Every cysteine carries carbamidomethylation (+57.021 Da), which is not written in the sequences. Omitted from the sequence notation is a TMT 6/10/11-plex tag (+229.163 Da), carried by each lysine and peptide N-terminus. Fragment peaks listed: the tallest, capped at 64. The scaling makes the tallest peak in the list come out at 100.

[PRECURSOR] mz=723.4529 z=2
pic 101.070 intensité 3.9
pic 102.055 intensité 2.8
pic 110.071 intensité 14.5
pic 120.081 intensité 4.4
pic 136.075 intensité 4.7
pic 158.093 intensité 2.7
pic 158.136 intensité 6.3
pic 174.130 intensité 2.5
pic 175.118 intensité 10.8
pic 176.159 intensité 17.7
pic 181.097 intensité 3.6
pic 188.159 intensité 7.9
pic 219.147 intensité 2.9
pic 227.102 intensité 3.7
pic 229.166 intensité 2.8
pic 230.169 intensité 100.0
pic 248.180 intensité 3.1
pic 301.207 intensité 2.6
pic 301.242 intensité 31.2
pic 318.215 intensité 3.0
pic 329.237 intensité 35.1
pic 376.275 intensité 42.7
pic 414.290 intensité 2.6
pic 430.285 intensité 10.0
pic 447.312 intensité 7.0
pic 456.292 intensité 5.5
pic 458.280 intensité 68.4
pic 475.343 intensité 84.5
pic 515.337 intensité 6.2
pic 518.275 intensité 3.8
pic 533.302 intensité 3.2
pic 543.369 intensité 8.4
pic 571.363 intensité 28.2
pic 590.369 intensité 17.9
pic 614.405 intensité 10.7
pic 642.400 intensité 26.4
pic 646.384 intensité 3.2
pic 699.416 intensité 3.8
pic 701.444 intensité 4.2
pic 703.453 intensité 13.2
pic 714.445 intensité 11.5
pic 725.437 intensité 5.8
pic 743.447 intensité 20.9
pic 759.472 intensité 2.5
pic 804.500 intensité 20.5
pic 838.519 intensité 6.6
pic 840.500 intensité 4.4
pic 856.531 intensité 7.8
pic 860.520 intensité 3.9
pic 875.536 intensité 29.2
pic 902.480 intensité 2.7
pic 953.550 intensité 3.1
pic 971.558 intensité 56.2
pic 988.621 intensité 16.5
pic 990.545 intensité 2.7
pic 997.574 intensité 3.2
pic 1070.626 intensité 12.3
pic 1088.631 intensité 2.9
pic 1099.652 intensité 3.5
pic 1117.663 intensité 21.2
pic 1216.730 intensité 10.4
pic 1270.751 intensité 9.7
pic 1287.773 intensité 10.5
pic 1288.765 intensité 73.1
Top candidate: VEIATLDVK - 99%
Mods: only the fixed ones
Theoretical neutral mass: 1444.8907 Da
Mass error: +0.4 ppm
Intensity explained: 73%
Backbone bonds with an ion: 8 of 8
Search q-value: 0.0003
Protein match: SHSP domain-containing protein (NEMVEDRAFT_v1g129111, A7SRS3)
Measured neutral mass: 1444.891 Da
Residues whose order the peaks leave open: none
Interpreted peaks: 102.055 = imm E, 230.169 = whole tag, 301.242 = a1, 329.237 = b1, 376.275 = y1, 430.285 = a2, 458.280 = b2, 475.343 = y2, 543.369 = a3, 571.363 = b3, 590.369 = y3, 614.405 = a4, 642.400 = b4, 703.453 = y4, 714.445 = precursor-H2O(2+), 725.437 = b5-H2O, 743.447 = b5, 804.500 = y5, 838.519 = b6-H2O, 856.531 = b6, 875.536 = y6, 953.550 = b7-H2O, 971.558 = b7, 988.621 = y7, 1070.626 = b8, 1099.652 = y8-H2O, 1117.663 = y8

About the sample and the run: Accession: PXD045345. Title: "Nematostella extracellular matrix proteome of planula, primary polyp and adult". The biological material was derived from Nematostella vectensis. Proteins were digested with trypsin. The measurements were made on Q Exactive.